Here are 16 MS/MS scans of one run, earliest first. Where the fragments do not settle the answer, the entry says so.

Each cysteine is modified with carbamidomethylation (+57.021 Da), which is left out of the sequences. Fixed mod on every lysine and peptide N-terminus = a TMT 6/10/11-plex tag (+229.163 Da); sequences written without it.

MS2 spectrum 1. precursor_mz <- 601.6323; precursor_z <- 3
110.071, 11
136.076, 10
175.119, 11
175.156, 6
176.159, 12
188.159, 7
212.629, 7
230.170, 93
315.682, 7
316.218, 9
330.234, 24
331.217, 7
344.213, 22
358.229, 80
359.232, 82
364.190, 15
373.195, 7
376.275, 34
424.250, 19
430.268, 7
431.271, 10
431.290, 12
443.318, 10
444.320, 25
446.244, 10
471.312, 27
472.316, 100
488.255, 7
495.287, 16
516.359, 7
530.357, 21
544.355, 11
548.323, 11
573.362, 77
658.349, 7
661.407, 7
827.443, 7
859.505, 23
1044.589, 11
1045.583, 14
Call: none found

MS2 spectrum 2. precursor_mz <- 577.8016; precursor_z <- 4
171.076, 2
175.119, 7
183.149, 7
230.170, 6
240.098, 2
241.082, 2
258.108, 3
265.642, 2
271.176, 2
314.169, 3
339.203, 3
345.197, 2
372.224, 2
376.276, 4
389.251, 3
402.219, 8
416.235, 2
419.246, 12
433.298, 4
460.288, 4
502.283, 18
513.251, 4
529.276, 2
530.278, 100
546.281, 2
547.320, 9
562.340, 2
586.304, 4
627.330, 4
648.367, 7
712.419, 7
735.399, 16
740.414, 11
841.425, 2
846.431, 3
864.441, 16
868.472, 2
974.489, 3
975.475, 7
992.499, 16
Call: GEP(ox)GPTGVQGPP(ox)GPAGEEGK
Confidence in the match: 0.35
Fragment annotation:
ion	m/z
y1	376.28
y2	433.30
y3	562.34
b2	416.24
b4	586.30
b7	841.43
whole tag	230.17

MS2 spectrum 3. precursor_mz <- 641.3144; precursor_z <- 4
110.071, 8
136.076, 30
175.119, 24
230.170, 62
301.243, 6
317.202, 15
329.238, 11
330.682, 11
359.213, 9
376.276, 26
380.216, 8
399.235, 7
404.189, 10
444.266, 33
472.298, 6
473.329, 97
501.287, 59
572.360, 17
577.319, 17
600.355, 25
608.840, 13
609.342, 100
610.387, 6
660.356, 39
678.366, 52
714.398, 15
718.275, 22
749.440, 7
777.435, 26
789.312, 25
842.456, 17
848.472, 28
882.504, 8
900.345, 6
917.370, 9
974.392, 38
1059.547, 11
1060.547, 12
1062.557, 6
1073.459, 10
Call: none found

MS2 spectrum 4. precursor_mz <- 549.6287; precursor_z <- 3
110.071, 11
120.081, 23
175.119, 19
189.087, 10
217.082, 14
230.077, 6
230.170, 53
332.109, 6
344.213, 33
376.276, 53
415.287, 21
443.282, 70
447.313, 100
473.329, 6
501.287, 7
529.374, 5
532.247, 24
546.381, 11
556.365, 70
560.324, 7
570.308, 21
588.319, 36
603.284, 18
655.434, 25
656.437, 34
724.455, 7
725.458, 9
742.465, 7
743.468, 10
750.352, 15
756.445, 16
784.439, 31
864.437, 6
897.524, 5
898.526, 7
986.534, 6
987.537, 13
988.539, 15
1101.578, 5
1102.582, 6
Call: PSSSPVIFAGGQDR
Confidence in the match: 0.99
Fragment annotation:
ion	m/z
y1	175.12
y5	532.25
y6	603.28
y7	750.35
b3	501.29
b4	588.32
b6	784.44
b7	897.52
b4-H2O	570.31
a4	560.32
a6	756.45
F immonium	120.08
whole tag	230.17

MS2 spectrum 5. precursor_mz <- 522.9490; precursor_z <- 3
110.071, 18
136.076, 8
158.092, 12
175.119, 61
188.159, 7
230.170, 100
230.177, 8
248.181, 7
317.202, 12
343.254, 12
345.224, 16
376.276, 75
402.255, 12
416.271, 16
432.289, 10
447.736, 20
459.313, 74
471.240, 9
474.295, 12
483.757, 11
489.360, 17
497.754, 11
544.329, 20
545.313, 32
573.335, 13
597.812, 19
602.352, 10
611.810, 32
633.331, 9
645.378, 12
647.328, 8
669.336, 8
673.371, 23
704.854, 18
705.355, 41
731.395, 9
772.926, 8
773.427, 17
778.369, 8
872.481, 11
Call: SVQEVAEVEAVR + a sodium ion in place of a proton (+21.982 Da) (site open)
Confidence in the match: 0.90
Fragment annotation:
ion	m/z
y1	175.12
y3	345.22
y5	573.34
y8^2	447.74
b1	317.20
b2	416.27
b3	544.33
b4	673.37
y1-NH3	158.09
y7-NH3	778.37
a4	645.38
whole tag	230.17

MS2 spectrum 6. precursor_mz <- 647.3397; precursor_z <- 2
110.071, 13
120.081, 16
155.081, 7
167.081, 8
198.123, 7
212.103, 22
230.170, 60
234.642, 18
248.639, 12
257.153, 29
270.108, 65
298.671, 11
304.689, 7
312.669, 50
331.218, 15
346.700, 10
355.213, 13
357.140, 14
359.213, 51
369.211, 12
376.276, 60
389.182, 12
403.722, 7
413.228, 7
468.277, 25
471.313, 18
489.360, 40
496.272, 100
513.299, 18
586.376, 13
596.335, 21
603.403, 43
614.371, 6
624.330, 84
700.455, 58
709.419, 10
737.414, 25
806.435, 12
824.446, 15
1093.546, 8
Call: none found

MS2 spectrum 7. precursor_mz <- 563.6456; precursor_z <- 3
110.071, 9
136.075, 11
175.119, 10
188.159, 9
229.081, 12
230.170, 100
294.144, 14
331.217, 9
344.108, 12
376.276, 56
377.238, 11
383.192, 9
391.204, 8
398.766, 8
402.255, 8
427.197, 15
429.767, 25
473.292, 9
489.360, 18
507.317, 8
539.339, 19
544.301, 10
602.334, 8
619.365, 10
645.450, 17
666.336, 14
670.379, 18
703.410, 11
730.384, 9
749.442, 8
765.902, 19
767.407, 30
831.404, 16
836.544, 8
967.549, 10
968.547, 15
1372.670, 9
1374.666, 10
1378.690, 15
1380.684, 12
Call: TAAENDFVTLK plus a sodium ion in place of a proton (+21.982 Da), site not determined
Confidence in the match: 0.90
Fragment annotation:
ion	m/z
y1	376.28
y2	489.36
y5	836.54
y7^2	544.30
b1	331.22
b2	402.26
b3	473.29
b4	602.33
whole tag	230.17

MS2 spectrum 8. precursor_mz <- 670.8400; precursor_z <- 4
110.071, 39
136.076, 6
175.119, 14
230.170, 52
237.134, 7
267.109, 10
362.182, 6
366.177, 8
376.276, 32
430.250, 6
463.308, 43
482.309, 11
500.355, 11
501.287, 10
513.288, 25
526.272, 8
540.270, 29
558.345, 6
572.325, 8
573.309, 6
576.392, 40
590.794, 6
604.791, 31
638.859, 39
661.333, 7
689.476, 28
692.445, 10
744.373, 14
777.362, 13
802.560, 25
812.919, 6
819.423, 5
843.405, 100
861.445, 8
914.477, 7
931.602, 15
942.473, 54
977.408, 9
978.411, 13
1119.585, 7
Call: AEAAGDSQPPAVSEGADSPPLPPLR and a sodium ion in place of a proton (+21.982 Da), position not fixed by the fragments
Confidence in the match: 0.40
Fragment annotation:
ion	m/z
y1	175.12
y4	482.31
y6	692.45
y16^2	812.92
y17^2	861.45
b2	430.25
b3	501.29
b4	572.33
b6	744.37
whole tag	230.17

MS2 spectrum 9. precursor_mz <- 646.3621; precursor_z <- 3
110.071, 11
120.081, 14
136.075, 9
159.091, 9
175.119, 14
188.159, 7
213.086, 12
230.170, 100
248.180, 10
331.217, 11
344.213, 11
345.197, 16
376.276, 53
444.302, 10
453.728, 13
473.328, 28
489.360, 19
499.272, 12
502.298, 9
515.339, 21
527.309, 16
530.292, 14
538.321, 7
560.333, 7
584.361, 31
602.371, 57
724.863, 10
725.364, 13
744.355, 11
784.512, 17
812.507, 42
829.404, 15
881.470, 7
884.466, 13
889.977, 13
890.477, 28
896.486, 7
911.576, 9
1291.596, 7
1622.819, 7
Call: none found

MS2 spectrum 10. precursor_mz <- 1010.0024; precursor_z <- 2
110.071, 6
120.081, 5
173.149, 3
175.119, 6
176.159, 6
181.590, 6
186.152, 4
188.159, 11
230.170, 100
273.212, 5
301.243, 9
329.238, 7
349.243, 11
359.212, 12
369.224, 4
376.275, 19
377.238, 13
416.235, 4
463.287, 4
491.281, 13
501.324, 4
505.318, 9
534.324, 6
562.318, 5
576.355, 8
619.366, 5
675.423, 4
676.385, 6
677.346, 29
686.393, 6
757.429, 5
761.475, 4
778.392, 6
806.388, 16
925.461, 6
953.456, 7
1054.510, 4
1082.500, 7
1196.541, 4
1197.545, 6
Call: FNADEFENM(ox)VAEK picked at isotope +1
Confidence in the match: 0.99
Fragment annotation:
ion	m/z
y1	376.28
y2	505.32
y3	576.36
y4	675.42
b1	377.24
b2	491.28
b3	562.32
b4	677.35
b5	806.39
b6	953.46
b7	1082.50
b8	1196.54
a1	349.24
a2	463.29
a3	534.32
a5	778.39
a6	925.46
a7	1054.51
F immonium	120.08
whole tag	230.17
b8 iso1	1197.55

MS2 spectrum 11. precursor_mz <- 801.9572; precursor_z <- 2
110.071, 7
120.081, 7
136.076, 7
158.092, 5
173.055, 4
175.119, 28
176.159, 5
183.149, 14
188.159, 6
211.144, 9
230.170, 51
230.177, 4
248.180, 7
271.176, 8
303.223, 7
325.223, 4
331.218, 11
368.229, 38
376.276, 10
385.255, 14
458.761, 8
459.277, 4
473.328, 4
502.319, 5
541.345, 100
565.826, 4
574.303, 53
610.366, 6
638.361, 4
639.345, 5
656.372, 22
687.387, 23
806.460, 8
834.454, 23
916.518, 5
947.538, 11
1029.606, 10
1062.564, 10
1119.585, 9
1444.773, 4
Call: TQDLFLN(deam)GVPLR
Confidence in the match: 0.99
Fragment annotation:
ion	m/z
y1	175.12
y3	385.26
y5	541.35
y6	656.37
y8	916.52
y8^2	458.76
y9	1029.61
b1	331.22
b2	459.28
b3	574.30
b4	687.39
b5	834.45
b6	947.54
b7	1062.56
b8	1119.59
y1-NH3	158.09
y2-NH3	271.18
y3-NH3	368.23
y6-NH3	639.35
a1	303.22
a5	806.46
internal N(deam)G	173.06
internal PL-CO	183.15
internal PL	211.14
F immonium	120.08
whole tag	230.17

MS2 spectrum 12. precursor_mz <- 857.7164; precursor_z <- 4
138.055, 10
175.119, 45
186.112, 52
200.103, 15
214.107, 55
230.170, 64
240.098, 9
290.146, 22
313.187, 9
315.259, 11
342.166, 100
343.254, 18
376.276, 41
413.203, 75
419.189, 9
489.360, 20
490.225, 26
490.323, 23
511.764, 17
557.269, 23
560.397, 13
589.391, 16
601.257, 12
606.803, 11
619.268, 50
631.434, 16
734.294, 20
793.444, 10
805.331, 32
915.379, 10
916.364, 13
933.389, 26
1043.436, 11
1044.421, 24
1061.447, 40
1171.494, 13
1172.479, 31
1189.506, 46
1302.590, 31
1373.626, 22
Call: GHLNSTNCVITQPLTGELVVESSEAAIK picked at isotope +2
Confidence in the match: 0.60
Fragment annotation:
ion	m/z
y1	376.28
y2	489.36
y3	560.40
y4	631.43
b8^2	557.27
b9^2	606.80
whole tag	230.17

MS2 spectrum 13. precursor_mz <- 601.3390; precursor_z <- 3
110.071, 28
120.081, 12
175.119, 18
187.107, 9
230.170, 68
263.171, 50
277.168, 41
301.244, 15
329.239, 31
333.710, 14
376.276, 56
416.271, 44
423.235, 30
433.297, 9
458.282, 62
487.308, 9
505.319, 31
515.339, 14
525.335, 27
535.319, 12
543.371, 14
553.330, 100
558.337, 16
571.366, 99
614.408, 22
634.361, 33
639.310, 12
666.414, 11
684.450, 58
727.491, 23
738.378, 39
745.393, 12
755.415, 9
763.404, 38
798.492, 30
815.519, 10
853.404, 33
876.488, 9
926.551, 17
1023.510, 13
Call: VSHLLGIN(deam)VTDFTR
Confidence in the match: 0.99
Fragment annotation:
ion	m/z
y1	175.12
y3	423.24
y5	639.31
y6	738.38
y7	853.40
y9	1023.51
b1	329.24
b2	416.27
b3	553.33
b3^2	277.17
b4	666.41
b4^2	333.71
b3-H2O	535.32
b12-NH3^2	755.42
a1	301.24
a3	525.34
H immonium	110.07
F immonium	120.08
whole tag	230.17

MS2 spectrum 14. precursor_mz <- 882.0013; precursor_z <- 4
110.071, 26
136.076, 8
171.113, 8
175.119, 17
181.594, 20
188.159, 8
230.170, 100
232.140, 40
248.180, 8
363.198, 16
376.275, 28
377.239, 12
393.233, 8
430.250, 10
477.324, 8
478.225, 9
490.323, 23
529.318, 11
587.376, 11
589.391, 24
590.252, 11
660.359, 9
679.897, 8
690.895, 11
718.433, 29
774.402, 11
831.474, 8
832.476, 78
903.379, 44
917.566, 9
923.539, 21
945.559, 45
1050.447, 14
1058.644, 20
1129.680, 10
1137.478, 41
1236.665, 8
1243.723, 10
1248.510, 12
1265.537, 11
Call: EAVMNINKPESLFKPTN(deam)GFLETK
Confidence in the match: 0.85
Fragment annotation:
ion	m/z
y1	376.28
y2	477.32
y6	923.54
y9	1236.67
b2	430.25
b3	529.32
b4	660.36
b5	774.40
b8^2	679.90
whole tag	230.17

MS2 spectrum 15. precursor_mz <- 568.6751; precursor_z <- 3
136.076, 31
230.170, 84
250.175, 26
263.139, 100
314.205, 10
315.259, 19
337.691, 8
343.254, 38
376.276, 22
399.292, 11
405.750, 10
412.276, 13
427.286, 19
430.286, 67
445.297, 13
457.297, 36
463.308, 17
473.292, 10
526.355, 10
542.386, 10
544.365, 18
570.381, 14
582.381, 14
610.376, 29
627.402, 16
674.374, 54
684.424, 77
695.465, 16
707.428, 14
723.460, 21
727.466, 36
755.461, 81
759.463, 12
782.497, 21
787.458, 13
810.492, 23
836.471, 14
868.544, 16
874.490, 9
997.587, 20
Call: INIGGALEYVS(-h2o)K
Confidence in the match: 0.90
Fragment annotation:
ion	m/z
y1	376.28
y2	445.30
y3	544.37
y4	707.43
y5	836.47
b1	343.25
b2	457.30
b3	570.38
b4	627.40
b5	684.42
b6	755.46
b7	868.54
b8	997.59
y2-H2O	427.29
y3-H2O	526.36
b4-NH3	610.38
a1	315.26
a3	542.39
a6	727.47
internal YV	263.14
Y immonium	136.08
whole tag	230.17

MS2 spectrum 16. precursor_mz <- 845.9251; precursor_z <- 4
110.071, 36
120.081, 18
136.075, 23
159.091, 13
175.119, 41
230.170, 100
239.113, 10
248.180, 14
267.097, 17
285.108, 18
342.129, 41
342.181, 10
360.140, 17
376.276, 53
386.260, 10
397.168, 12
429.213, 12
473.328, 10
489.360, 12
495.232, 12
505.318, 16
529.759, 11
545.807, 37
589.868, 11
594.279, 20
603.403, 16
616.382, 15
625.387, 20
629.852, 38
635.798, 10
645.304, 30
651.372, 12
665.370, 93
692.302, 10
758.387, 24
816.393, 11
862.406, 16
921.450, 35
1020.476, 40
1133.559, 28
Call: S(ph)PKPAAPAAPPFSSSCGVLGTGLCELDR
Confidence in the match: 0.85
Fragment annotation:
ion	m/z
y1	175.12
y5	692.30
y7	862.41
y9	1020.48
y10	1133.56
b1	397.17
b6^2	545.81
b8^2	629.85
b9^2	665.37
b9-H3PO4^2	616.38
internal PPF	342.18
internal PPFS	429.21
F immonium	120.08
whole tag	230.17

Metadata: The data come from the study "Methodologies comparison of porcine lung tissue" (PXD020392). The sample derives from Sus scrofa domesticus. Conditions of this sample: material: lung tissue; tmt mix: control and hydrogen sulfide inhalation lung samples; fraction: fraction 4. Proteins were cut into peptides with trypsin. Instrument: Orbitrap Fusion Lumos (fragmentation by HCD).